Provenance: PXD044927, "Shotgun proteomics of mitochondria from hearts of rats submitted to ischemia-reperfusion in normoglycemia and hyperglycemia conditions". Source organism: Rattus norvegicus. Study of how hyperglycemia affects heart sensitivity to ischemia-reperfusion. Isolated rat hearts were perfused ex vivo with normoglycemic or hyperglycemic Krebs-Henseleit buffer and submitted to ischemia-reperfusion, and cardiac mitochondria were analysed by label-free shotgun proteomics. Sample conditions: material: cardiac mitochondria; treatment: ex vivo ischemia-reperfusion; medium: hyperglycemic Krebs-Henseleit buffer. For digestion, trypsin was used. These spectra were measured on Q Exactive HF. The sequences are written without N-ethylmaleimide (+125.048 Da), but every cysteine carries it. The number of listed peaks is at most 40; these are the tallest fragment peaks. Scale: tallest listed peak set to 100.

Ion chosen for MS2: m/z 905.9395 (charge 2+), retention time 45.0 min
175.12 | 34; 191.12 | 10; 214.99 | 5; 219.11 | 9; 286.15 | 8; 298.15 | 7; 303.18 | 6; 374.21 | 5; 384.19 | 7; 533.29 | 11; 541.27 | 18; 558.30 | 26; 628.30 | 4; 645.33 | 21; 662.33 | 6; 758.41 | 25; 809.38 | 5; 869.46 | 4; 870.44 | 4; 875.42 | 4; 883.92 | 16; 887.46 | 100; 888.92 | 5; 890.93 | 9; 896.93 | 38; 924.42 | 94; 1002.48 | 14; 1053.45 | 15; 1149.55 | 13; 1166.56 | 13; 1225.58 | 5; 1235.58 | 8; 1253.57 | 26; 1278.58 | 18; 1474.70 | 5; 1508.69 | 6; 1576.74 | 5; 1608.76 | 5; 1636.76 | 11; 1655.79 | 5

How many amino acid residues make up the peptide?
Residue count: 16.

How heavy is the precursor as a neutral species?
1809.864 Da, where the mass equals 2 times (m/z − 1.00728).

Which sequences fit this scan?
- AFTGREFDELSPSAQR: 0.99

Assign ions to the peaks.
175.12 y1; 303.18 y2; 374.21 y3; 558.30 y5; 645.33 y6; 758.41 y7; 887.46 y8; 1002.48 y9; 1149.55 y10; 1278.58 y11; 219.11 b2; 533.29 b5; 662.33 b6; 809.38 b7; 924.42 b8; 1053.45 b9; 1166.56 b10; 1253.57 b11; 1508.69 b14; 1636.76 b15; 286.15 y2-NH3; 541.27 y5-NH3; 628.30 y6-NH3; 869.46 y8-H2O; 1474.70 y13-NH3; 1235.58 b11-H2O; 191.12 a2; 1225.58 a11; 1608.76 a15; 896.93 precursor-H2O^2; 384.19 int PSAQ

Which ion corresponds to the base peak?
m/z: 887.46 | Ion: y8 | Description: the last 8 residues (ELSPSAQR), charge 1+